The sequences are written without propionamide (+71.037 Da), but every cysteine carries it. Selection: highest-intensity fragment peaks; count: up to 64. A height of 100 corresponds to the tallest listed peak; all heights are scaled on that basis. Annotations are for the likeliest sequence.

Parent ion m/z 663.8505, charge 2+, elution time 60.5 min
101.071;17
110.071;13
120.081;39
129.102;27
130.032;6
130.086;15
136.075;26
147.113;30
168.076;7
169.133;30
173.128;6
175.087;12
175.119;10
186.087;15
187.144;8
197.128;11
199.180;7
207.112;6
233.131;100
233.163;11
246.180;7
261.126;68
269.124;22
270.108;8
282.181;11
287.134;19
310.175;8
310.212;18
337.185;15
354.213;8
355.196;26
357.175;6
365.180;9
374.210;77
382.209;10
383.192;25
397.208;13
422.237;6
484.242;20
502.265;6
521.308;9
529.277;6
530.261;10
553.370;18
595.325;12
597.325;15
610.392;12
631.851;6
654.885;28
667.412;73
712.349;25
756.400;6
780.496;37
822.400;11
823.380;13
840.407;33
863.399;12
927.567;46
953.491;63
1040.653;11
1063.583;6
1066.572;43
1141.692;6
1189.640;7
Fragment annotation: 147.113 y1 +K | 310.175 y2 +Y | 397.208 y3 +S | 484.242 y4 +S | 597.325 y5 +L | 712.349 y6 +D | 840.407 y7 +Q | 953.491 y8 +L | 1066.572 y9 +L | 261.126 b2 +M[Oxidation]L | 374.210 b3 +L | 129.102 y1-H2O | 130.086 y1-NH3 | 822.400 y7-H2O | 823.380 y7-NH3 | 197.128 b2-CH4SO | 310.212 b3-CH4SO | 233.131 a2 | 631.851 precursor-CH4SO++ | 357.175 internal-LQD | 101.071 immonium Q | 136.075 immonium Y
Rank 1: M[Oxidation]LLLQDLSSYK, 0.99
Intensity explained: 50%
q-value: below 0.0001
Measured neutral mass: 1325.686 Da

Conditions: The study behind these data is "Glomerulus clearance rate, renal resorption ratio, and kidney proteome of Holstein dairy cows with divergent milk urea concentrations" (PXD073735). The sample under study is from Bos taurus. The digesting enzyme was trypsin. Acquisition was done on Q Exactive HF.